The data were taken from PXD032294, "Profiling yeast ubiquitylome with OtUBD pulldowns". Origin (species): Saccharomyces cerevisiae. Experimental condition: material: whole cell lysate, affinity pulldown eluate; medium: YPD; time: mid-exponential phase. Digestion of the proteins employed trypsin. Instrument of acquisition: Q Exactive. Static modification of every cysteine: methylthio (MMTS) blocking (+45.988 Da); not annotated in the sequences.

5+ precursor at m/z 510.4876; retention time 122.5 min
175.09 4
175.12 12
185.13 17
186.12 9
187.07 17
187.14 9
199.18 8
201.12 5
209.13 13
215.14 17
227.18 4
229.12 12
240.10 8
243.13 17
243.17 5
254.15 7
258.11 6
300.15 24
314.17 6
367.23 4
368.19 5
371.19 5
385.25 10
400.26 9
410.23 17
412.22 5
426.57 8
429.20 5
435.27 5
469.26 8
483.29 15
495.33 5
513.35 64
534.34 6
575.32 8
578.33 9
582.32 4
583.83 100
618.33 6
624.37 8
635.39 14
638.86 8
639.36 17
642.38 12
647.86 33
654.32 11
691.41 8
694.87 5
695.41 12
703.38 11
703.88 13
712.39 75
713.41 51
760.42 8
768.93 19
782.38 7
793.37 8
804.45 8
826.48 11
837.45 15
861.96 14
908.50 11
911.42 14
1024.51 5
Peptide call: GKTLLEAIDAIEQPSRPTDKPLR
Probability correct: 99%
Next best: none close
Modifications: none | Intensity explained: 68% | Bonds covered: 12 of 22 | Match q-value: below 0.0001 | Protein's organism: Saccharomyces cerevisiae | Precursor neutral mass: 2547.402 Da | Order taken from the database: G1-K2, T3-L4, L5-E6, I8-D9, P14-R16, P17-K20, P21-L22
Annotation:
175.09 4 unassigned
175.12 12 y1
185.13 17 internal AI
186.12 9 b2
187.07 17 internal DA
187.14 9 internal TL-28
199.18 8 internal LL-28
201.12 5 internal ID-28
209.13 13 unassigned
215.14 17 internal TL
227.18 4 internal LL
229.12 12 internal ID
240.10 8 internal EQ-18
243.13 17 internal LE
243.17 5 unassigned
254.15 7 unassigned
258.11 6 internal EQ
300.15 24 internal AID
314.17 6 internal LEA
367.23 4 unassigned
368.19 5 unassigned
371.19 5 internal IEQ
385.25 10 y3
400.26 9 b4
410.23 17 unassigned
412.22 5 unassigned
426.57 8 unassigned
429.20 5 internal EAID
435.27 5 unassigned
469.26 8 unassigned
483.29 15 unassigned
495.33 5 b5-18
513.35 64 unassigned
534.34 6 unassigned
575.32 8 y10-17^2
578.33 9 unassigned
582.32 4 unassigned
583.83 100 y10^2
618.33 6 unassigned
624.37 8 b6-18
635.39 14 unassigned
638.86 8 y11-18^2
639.36 17 y11-17^2
642.38 12 b6
647.86 33 y11^2
654.32 11 internal PSRPTD
691.41 8 unassigned
694.87 5 unassigned
695.41 12 b7-18
703.38 11 y12-18^2
703.88 13 y12-17^2
712.39 75 y12^2
713.41 51 b7
760.42 8 y13-17^2
768.93 19 y13^2
782.38 7 unassigned
793.37 8 unassigned
804.45 8 y14^2
826.48 11 y7
837.45 15 unassigned
861.96 14 unassigned
908.50 11 unassigned
911.42 14 unassigned
1024.51 5 unassigned